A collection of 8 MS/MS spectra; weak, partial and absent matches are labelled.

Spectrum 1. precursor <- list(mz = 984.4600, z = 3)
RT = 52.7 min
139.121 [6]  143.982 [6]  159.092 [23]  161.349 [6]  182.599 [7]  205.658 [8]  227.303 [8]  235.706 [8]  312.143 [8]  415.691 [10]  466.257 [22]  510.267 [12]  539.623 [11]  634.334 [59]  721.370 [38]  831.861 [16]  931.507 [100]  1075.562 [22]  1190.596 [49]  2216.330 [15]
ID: M[Oxidation]GLSDLNQEGTWQWVDGSPLSPSFQR (low)
Peaks accounted for:
- 931.51: y8
- 634.33: y5
- 1190.60: y11
- 721.37: y6
- 159.09: immonium W
- 1075.56: y10
- 466.26: y8^2+

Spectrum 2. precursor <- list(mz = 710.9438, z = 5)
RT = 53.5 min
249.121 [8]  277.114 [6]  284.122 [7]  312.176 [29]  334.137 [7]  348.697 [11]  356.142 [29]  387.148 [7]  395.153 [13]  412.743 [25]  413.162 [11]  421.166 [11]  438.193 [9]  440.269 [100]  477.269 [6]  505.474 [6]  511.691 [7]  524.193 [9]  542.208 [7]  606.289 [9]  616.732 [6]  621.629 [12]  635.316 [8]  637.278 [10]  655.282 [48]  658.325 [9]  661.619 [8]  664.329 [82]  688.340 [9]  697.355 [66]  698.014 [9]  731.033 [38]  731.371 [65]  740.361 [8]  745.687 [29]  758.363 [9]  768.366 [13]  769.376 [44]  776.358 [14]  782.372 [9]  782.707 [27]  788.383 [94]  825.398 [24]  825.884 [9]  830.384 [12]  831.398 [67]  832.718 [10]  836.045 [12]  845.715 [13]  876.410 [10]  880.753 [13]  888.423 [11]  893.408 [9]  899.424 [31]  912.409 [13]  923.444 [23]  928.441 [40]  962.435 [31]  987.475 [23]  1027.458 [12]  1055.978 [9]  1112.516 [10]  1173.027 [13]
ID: LEGPEEISGFEGDTVSLQC[Carbamidomethyl]TYREELRDHRK (fairly high)
Calculated mass: 3549.6794 Da
Explained intensity: 64%
Source protein: CMRF35-like molecule 9 (CD300LG, Q6UXG3)
Peaks accounted for:
- 440.27: y3
- 788.38: y19^3+
- 664.33: y15^3+
- 831.40: y20^3+
- 697.36: y16^3+
- 731.37: y17^3+ M+1
- 655.28: b6
- 769.38: y18^3+
- 928.44: y23^3+
- 731.03: y17^3+
- 899.42: y22^3+
- 356.14: int PEE
- 412.74: y6^2+
- 987.48: y15-NH3^2+
- 768.37: b7
- 888.42: prec^4+
- 413.16: int EGPE
- 421.17: int SGFE
- 637.28: b6-H2O
- 635.32: y14^3+
- 249.12: int FE-CO
- 284.12: int EGP
- 334.14: int GFE
- 477.27: y7^2+
- 277.11: int FE

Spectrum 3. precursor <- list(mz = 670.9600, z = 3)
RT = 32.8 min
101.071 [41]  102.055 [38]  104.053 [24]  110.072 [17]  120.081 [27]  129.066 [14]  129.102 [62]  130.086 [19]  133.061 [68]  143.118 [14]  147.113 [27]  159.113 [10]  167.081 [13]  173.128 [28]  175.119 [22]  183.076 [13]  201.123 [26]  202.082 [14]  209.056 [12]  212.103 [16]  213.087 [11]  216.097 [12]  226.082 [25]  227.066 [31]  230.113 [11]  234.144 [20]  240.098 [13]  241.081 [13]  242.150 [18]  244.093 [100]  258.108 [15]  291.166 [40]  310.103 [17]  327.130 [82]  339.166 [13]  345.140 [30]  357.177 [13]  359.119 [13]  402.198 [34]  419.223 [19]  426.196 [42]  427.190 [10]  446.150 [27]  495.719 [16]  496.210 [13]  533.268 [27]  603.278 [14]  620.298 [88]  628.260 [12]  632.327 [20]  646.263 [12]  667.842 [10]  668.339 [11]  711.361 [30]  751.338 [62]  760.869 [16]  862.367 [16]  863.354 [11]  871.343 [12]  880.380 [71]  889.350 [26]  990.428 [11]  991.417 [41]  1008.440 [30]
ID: DQTVSDNELQEMSNQGSK isolated at M+1 (fairly high)
Calculated mass: 2008.8644 Da
Explained intensity: 79%
Source protein: Clusterin (CLU, P10909)
Peaks accounted for:
- 244.09: b2
- 620.30: y6
- 327.13: b3-H2O
- 880.38: y8
- 751.34: y7
- 129.10: y1-H2O
- 426.20: b4-H2O
- 991.42: y9-NH3
- 101.07: immonium Q
- 291.17: y3
- 102.06: immonium E
- 402.20: y4-NH3
- 227.07: b2-NH3
- 1008.44: y9
- 345.14: b3
- 173.13: int TV-CO
- 147.11: y1
- 533.27: y5
- 446.15: int SDNE
- 201.12: int TV
- 889.35: b8
- 226.08: b2-H2O
- 104.05: immonium M
- 234.14: y2
- 130.09: y1-NH3
- 419.22: y4
- 242.15: int LQ
- 862.37: y8-H2O
- 212.10: int QT-H2O
- 495.72: y9-H2O^2+
- 258.11: int QE
- 603.28: y6-NH3
- 202.08: int SN
- 357.18: int NEL
- 339.17: int NEL-H2O
- 359.12: int DNE
- 496.21: y9-NH3^2+
- 240.10: int QE-H2O
- 871.34: b8-H2O
- 646.26: b6
- 216.10: a2
- 628.26: b6-H2O
- 230.11: int QT
- 990.43: y9-H2O
- 863.35: y8-NH3

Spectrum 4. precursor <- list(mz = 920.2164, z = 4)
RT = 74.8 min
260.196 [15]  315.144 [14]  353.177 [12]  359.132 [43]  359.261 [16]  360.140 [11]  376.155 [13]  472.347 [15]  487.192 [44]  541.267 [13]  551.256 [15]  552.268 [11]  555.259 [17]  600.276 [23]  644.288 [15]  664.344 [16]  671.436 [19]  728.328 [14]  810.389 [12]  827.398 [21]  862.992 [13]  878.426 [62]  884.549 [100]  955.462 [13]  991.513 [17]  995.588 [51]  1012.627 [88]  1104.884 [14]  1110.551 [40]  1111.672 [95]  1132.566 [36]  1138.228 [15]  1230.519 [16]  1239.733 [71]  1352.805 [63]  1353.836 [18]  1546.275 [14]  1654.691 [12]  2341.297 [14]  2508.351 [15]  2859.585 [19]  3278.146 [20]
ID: [Carbamyl]-QESAIFNEVAPGYFSRDGWQLQVQGGVAQLVIK (fairly high)
Calculated mass: 3676.8638 Da
Explained intensity: 54%
Source protein: Secreted and transmembrane protein 1 (SECTM1, Q8WVN6)
Peaks accounted for:
- 884.55: y9
- 1111.67: y11
- 1012.63: y10
- 1239.73: y12
- 1352.81: y13
- 995.59: y10-NH3
- 487.19: int DGWQ
- 359.13: int DGW
- 671.44: y6
- 359.26: y3
- 260.20: y2
- 472.35: y4
- 315.14: int WQ

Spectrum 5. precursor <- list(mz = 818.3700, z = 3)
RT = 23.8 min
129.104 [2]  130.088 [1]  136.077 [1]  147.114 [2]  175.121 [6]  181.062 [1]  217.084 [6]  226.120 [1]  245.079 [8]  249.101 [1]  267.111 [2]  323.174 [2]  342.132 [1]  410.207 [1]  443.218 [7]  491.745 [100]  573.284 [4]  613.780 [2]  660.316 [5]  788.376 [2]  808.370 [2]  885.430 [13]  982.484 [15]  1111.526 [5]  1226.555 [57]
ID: GSQARHFWQQDEPPQSPWDR isolated at M+1 (very low); GSQARHFWQQ[Deamidated]DEPPQSPWDR (very low); GSQ[Deamidated]ARHFWQQDEPPQSPWDR (very low); GSQARHFWQ[Deamidated]QDEPPQSPWDR (very low)
Source protein: Apolipoprotein A-I (APOA1, P02647)
Peaks accounted for (top candidate):
- 491.75: y8^2+
- 1226.56: y10
- 982.48: y8
- 885.43: y7
- 245.08: int DE
- 443.22: y7^2+
- 175.12: y1
- 217.08: int DE-CO
- 660.32: y5
- 1111.53: y9
- 573.28: y4
- 788.38: y6
- 613.78: y10^2+
- 323.17: int PPQ
- 342.13: int DEP
- 410.21: int PPQS
- 226.12: int PQ

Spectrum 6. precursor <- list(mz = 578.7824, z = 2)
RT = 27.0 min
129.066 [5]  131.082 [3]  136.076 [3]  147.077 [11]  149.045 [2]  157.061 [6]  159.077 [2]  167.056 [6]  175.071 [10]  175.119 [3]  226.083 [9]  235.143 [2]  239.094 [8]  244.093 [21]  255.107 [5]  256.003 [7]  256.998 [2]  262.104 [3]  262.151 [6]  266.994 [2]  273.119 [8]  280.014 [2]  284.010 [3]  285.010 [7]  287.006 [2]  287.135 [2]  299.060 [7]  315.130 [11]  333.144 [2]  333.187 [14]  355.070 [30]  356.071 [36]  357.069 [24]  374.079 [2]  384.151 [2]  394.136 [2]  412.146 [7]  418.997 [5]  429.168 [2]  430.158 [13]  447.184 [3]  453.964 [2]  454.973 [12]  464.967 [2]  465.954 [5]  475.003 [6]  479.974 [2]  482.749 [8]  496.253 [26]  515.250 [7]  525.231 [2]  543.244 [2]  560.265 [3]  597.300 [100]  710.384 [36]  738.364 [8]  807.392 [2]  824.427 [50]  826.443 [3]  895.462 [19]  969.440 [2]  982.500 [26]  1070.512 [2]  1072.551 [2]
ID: SSSANITYASR (high)
Calculated mass: 1155.5520 Da
Explained intensity: 63%
Source protein: Aryl hydrocarbon receptor (AHR, P35869)
Peaks accounted for:
- 597.30: y5
- 824.43: y7
- 710.38: y6
- 496.25: y4
- 982.50: y9
- 244.09: b3-H2O
- 895.46: y8
- 333.19: y3
- 430.16: b5-NH3
- 315.13: b4-H2O
- 147.08: a2
- 175.07: b2
- 482.75: y9-H2O^2+
- 273.12: int SAN
- 157.06: b2-H2O
- 262.15: y2
- 255.11: int SAN-H2O
- 447.18: b5
- 131.08: int SA-CO
- 262.10: b3
- 560.27: b6
- 175.12: y1
- 136.08: immonium Y
- 807.39: y7-NH3
- 159.08: int SA
- 429.17: b5-H2O
- 543.24: b6-NH3
- 333.14: b4

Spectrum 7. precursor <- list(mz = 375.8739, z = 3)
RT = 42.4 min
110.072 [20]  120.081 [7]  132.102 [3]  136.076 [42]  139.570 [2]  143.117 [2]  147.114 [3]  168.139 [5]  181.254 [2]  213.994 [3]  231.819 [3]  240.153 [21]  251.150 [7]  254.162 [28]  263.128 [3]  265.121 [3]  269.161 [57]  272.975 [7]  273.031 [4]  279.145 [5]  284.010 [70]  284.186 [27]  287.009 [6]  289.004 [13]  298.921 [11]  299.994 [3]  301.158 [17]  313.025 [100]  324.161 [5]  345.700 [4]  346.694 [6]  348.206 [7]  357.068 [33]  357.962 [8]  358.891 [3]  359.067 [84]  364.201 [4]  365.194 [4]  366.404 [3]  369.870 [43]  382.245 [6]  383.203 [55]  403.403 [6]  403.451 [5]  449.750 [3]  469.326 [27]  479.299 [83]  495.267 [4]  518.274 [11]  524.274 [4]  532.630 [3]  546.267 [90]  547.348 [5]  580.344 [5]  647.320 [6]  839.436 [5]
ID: RPEYTPIHL (high)
Calculated mass: 1124.5978 Da
Explained intensity: 50%
Source protein: Calcipressin-1 (RCAN1, P53805)
Peaks accounted for:
- 546.27: b4
- 479.30: y4
- 269.16: y2
- 383.20: b3
- 369.87: prec-H2O^3+
- 136.08: immonium Y
- 254.16: b2
- 240.15: y4^2+
- 110.07: immonium H
- 518.27: a4
- 348.21: int PIH
- 251.15: y2-H2O
- 382.25: y3
- 647.32: b5
- 839.44: b7-H2O
- 580.34: y5
- 324.16: b5^2+
- 365.19: b3-H2O
- 265.12: b4-NH3^2+
- 132.10: y1

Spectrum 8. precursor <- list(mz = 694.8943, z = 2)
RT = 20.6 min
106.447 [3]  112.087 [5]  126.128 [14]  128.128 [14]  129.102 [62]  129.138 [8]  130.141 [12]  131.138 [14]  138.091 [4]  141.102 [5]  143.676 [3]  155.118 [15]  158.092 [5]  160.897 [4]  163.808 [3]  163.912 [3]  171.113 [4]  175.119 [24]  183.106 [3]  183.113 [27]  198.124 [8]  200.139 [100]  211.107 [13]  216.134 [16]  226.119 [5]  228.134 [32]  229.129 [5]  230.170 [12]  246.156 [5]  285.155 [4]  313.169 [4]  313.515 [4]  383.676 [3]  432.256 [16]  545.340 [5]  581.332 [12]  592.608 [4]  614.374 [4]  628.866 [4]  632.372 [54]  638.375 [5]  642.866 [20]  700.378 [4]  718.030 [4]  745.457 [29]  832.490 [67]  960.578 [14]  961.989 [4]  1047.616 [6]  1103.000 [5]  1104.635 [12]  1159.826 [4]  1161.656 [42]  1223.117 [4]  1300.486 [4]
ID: NLGGSKSISISVAR (high)
Calculated mass: 1387.7783 Da
Explained intensity: 63%
Source protein: Keratin, type II cytoskeletal 1 (KRT1, P04264)
Peaks accounted for:
- 200.14: a2
- 832.49: y8
- 632.37: y6
- 1161.66: y12
- 228.13: b2
- 745.46: y7
- 175.12: y1
- 432.26: y4
- 216.13: int SK
- 960.58: y9
- 211.11: b2-NH3
- 581.33: y12^2+
- 1104.64: y11
- 198.12: int SK-H2O
- 1047.62: y10
- 246.16: y2
- 112.09: immonium R-NH3
- 545.34: y5
- 158.09: y1-NH3
- 229.13: y2-NH3
- 285.16: b3
- 628.87: y13-H2O^2+
- 171.11: int LG

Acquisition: The material is from Homo sapiens. MS2 fragmentation method: HCD.